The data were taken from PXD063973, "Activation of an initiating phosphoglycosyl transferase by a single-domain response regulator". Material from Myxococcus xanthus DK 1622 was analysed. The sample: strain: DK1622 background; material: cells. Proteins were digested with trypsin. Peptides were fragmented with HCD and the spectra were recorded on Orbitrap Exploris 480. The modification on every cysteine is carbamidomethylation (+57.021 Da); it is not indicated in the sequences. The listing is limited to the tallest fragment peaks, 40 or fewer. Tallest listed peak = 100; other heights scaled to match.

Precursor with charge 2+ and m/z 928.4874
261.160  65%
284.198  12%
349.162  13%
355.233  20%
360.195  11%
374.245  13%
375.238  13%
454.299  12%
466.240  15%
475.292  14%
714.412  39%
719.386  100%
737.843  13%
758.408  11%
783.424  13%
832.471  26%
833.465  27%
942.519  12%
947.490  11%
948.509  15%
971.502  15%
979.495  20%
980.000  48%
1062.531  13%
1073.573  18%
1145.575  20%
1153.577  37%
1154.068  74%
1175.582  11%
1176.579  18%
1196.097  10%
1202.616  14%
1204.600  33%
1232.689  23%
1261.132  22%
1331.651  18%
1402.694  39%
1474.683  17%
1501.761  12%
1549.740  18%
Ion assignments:
375.238  y3 +TVR
714.412  y6 +PLE
942.519  y8 +DI
1073.573  y9 +M
1202.616  y10 +E
1331.651  y11 +E
1402.694  y12 +A
1501.761  y13 +V
284.198  b3 +AVI
355.233  b4 +A
454.299  b5 +V
783.424  b8 +AEE
Possible sequences:
#1 AVIAVAEEMDIPLETVR (0.90)
Mods: none
Molecular formula: C81H138N20O27S
Calculated monoisotopic mass: 1854.9761 Da
Mass error: -8.5 ppm
Explained intensity: 24%
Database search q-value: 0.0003
Protein match: UDP-N-acetylmuramate--L-alanine ligase (murC, Q1D0T1)
Residues the ladder does not order: A1-I3, D10-I11, P12-E14, T15-R17